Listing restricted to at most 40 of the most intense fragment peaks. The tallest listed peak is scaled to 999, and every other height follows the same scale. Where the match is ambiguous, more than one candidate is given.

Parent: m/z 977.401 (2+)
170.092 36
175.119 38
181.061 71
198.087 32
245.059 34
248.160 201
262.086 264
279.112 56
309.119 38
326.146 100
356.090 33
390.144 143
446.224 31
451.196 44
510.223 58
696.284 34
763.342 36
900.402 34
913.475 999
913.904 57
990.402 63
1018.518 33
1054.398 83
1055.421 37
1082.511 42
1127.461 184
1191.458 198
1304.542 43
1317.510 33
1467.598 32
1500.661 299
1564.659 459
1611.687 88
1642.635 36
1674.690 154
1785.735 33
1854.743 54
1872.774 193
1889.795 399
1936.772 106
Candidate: NM[Oxidation]QPYIHNDEADM[Oxidation]DTK (confidence 99%)
Molecular formula: C79H120N22O32S2; Calculated monoisotopic mass: 1952.7880 Da; Share of listed intensity explained: 48%; Cleavages seen: 9 of 15; Protein: succinate dehydrogenase (sdhB, A0A060HCL0)
What each peak is: 1564.659 is y13 | 1500.661 is y13-64 | 262.086 is b2 | 248.160 is y2 | 1191.458 is y10 | 1127.461 is y10-64 | 390.144 is b3 | 326.146 is b3-64 | 1054.398 is y9 | 990.402 is y9-64 | 510.223 is y4 | 1304.542 is y11 | 1642.635 is b14-64 | 763.342 is b6 | 900.402 is b7 | 245.059 is b2-17 | 696.284 is y6 | 1467.598 is y12 | 198.087 is b2-64 | 446.224 is y4-64

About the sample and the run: Source species: Nitrososphaera viennensis EN76. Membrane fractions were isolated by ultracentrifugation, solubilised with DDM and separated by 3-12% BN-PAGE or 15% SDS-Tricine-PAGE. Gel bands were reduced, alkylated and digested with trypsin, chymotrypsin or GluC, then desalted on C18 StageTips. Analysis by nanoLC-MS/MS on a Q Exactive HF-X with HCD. The sample: strain: EN76; material: membrane fraction; medium: freshwater medium with ammonium chloride and pyruvate; setting: continuous bioreactor culture; extract: n-dodecyl-beta-D-maltoside solubilised membrane proteins, gel bands. enzyme=trypsin. Note that fragments of known charge are reported as if singly charged.